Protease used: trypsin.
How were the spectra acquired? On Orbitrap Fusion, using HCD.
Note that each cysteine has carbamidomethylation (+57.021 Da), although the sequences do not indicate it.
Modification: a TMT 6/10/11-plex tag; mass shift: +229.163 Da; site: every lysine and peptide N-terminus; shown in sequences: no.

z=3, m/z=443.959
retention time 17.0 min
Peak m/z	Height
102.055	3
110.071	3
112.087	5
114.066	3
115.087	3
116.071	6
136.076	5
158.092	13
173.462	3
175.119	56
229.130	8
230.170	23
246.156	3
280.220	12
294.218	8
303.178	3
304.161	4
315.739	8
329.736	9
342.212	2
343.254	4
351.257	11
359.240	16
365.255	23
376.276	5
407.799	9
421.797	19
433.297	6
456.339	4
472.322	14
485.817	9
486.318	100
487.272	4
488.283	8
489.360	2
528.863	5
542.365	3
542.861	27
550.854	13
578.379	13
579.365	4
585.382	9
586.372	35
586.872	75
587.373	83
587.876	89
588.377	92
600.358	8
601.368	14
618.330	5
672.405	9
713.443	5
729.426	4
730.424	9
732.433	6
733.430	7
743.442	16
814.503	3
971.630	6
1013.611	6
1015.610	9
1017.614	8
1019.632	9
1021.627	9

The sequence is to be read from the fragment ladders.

The uncharged mass of the precursor at m/z 443.959 (3+) is 1328.855 Da.

y series from the C-terminal end, starting value H2O + H+ (19.018):
y1 175.119: +156.101 = R
y2 246.156: +71.037 = A
y3 359.240: +113.084 = L/I
y4 488.283: +129.043 = E
y5 601.368: +113.085 = L/I
y6 672.405: +71.037 = A
y7 743.442: +71.037 = A
How far from the last y ion to MH+? 586.42 = K(+229.16) with the terminal +229.16

Match = KAAIEIAR, mass (calc.) = 1328.855 Da. These steps cannot tell L from I.

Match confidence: 0.99
Explained peaks:
  175.119 y1
  246.156 y2
  359.240 y3
  488.283 y4
  601.368 y5
  672.405 y6
  743.442 y7
  294.218 b1++
  329.736 b2++
  365.255 b3++
  421.797 b4++
  971.630 b5
  486.318 b5++
  542.861 b6++
  578.379 b7++
  158.092 y1-NH3
  229.130 y2-NH3
  342.212 y3-NH3
  102.055 imm. E
  112.087 imm. R-NH3
  230.170 tag ion